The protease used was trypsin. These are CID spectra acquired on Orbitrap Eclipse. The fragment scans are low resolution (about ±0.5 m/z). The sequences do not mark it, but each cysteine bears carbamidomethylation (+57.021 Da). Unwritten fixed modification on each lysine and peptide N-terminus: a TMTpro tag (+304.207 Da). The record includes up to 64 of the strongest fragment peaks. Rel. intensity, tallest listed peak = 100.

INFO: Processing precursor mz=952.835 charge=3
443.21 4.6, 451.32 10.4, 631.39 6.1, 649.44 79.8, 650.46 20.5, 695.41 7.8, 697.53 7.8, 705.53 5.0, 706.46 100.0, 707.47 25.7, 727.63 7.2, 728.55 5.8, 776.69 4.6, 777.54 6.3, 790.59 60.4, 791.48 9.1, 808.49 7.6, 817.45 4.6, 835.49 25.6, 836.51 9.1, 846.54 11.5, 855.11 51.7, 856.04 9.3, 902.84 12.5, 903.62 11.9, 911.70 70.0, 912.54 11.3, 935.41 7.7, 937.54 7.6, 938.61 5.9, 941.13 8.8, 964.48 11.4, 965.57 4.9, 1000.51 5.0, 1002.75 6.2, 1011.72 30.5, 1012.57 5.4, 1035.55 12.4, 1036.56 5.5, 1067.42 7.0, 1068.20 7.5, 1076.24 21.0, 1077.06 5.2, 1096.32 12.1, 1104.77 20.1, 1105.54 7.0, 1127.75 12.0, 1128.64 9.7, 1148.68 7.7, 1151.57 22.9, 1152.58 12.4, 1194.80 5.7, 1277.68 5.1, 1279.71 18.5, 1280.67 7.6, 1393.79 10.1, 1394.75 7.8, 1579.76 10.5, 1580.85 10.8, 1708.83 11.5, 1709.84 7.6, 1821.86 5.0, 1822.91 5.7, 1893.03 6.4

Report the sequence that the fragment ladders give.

Neutral precursor mass: 2855.483 Da, from m/z 952.835 at charge 3+.

We read the y series from the C-terminus, starting from water plus a proton (19.018):
y1 451.32: +432.30 = K(+304.21)
y3 649.44: +198.12 = a mass that would fit P + T, or V + V
y4 706.46: +57.02 = G
y5 835.49: +129.03 = E
y6 964.48: +128.99 = E
y7 1035.55: +71.07 = A
y8 1148.68: +113.13 = L/I
y9 1277.68: +129.00 = E
Taking the last y ion from MH+ leaves 1578.81 = unidentified residues

For the b series, read from the N-terminus and start from a proton (1.007):
b 695.41: +694.40 = unidentified residues
b 808.49: +113.08 = L/I
b 937.54: +129.05 = E
b 1151.57: +214.03 = a mass that would fit D + V, or L/I + T
b 1279.71: +128.14 = Q
b 1393.79: +114.08 = N
b 1579.76: +185.97 = W
b 1708.83: +129.07 = E
b 1821.86: +113.03 = L/I
b 1893.03: +71.17 = A

That gives [694.40 Da]LE[214.03 Da]QNWELAEEG[198.12 Da]K; these steps do not settle the rest. L stands for leucine or isoleucine, which have the same mass.

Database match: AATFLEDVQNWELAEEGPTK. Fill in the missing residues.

[TMTpro]-AATF accounts for the 694.40 gap (calc. 694.397).
DV accounts for the 214.03 gap (calc. 214.095).
PT accounts for the 198.12 gap (calc. 198.100).
Its calculated mass is 2855.484 Da, and the precursor gives 2855.483.

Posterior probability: 99%
Identified fragments: 451.32 [y1], 631.39 [y3-H2O], 649.44 [y3], 650.46 [y3 M+1], 695.41 [b4], 697.53 [b10^2], 706.46 [y4], 707.47 [y4 M+1], 790.59 [b11^2], 808.49 [b5], 817.45 [y5-H2O], 835.49 [y5], 836.51 [y5 M+1], 855.11 [b12^2], 902.84 [y13^2 or b13-H2O^2], 911.70 [b13^2], 937.54 [b6], 964.48 [y6], 965.57 [y6 M+1], 1011.72 [b15^2], 1035.55 [y7], 1036.56 [y7 M+1], 1076.24 [b16^2], 1104.77 [b17^2], 1148.68 [y8], 1151.57 [b8], 1152.58 [b8 M+1], 1194.80 [b19-H2O^2], 1277.68 [y9], 1279.71 [b9], 1280.67 [b9 M+1], 1393.79 [b10], 1394.75 [b10 M+1], 1579.76 [b11], 1580.85 [b11 M+1], 1708.83 [b12], 1709.84 [b12 M+1], 1821.86 [b13], 1822.91 [b13 M+1], 1893.03 [b14]